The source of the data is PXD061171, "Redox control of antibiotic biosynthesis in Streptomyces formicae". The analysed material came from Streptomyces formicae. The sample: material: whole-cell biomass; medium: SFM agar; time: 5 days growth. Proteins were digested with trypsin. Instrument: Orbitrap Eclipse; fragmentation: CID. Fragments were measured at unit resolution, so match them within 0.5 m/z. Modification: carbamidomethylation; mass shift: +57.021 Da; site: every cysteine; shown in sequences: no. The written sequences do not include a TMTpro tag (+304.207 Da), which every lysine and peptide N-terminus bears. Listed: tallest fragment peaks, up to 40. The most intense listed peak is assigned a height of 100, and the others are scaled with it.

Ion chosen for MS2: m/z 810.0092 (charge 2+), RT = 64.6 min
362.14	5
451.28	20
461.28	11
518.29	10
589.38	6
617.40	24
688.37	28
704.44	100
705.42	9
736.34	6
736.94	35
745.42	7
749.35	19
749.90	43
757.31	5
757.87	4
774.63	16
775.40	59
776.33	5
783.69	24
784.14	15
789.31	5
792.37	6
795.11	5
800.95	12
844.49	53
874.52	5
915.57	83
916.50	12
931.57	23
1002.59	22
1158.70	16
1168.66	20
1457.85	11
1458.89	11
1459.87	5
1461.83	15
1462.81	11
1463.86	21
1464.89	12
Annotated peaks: y4+ at 704.44; b8+ at 915.57; y5+ at 775.40; b7+ at 844.49; b5+ at 688.37; b4+ at 617.40; y7+ at 931.57; y8+ at 1002.59; b11+ at 1168.66; y1+ at 451.28; y10+ at 1158.70; parent-H2O++ at 800.95; b8+ iso1 at 916.50; b2+ at 461.28; b3+ at 518.29; y4+ iso1 at 705.42; b6+ at 745.42; y5+ iso1 at 776.33; b1+ at 362.14; y6+ at 874.52
Possible peptides: {"GVGVAGVAPGVK": 0.99}
Molecular formula: C61[13C]14H129N15[15N]4O19
Precursor error: -1.5 ppm
Share of listed intensity explained: 65%
Bond coverage: 9 of 11
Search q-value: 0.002
From protein: Secreted subtilisin-like protease (KY5_1731, A0A291Q4X0)
Measured neutral mass: 1618.004 Da
Termini: one end was not made by the enzyme
Residues whose order the peaks leave open: P9-V11